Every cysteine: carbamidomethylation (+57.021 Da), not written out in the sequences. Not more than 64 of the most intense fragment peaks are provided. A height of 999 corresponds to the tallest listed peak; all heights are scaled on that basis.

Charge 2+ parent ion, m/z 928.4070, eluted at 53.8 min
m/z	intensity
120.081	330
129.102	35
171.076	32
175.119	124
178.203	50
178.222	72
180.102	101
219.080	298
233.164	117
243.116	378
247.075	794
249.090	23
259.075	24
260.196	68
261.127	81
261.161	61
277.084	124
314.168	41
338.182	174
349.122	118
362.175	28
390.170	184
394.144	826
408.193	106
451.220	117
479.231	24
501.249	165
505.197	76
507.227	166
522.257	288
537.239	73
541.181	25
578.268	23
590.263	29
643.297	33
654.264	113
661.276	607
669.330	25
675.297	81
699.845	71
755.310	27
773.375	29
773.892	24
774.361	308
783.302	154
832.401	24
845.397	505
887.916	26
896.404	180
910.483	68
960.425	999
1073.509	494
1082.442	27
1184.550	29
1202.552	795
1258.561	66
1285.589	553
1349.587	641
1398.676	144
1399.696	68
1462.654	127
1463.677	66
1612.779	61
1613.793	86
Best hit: DMFIM[Oxidation]EIDAICYYR, 99%
Theoretical neutral mass: 1854.7991 Da | Error: +0.2 ppm | Explained intensity: 82% | Bond coverage: 12 of 13 | Observed mass: 1854.799 Da | Stretches of unproven order: D1-M2
Identified fragments: 960.425 is y7, 394.144 is b3, 1202.552 is y9, 247.075 is b2, 1349.587 is y10, 661.276 is y4, 1285.589 is y10-CH4SO, 845.397 is y6, 1073.509 is y8, 120.081 is Imm-F, 774.361 is y5, 219.080 is a2, 390.170 is int IM[Oxidation]E, 896.404 is p-CH4SO++, 338.182 is y2, 507.227 is b4, 501.249 is y3, 783.302 is b6, 1398.676 is y11-CH4SO, 277.084 is int M[Oxidation]E, 175.119 is y1, 233.164 is int FI-CO, 654.264 is b5, 408.193 is int FIM[Oxidation], 261.127 is int IM[Oxidation], 675.297 is y10++, 505.197 is int M[Oxidation]EID, 537.239 is int FIM[Oxidation]E, 1399.696 is y11-CH4SO isotope, 261.161 is int FI, 643.297 is y10-CH4SO++, 590.263 is b5-CH4SO, 1184.550 is y9-H2O, 755.310 is a6, 479.231 is a4, 259.075 is int M[Oxidation]E-H2O, 832.401 is b7-CH4SO, 249.090 is int M[Oxidation]E-CO

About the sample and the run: Recorded for this sample: run type: standard; material: synthetic tryptic peptide pool. MS instrument: Orbitrap Fusion ETD | fragmentation: HCD. Sample: chemically synthesised peptides.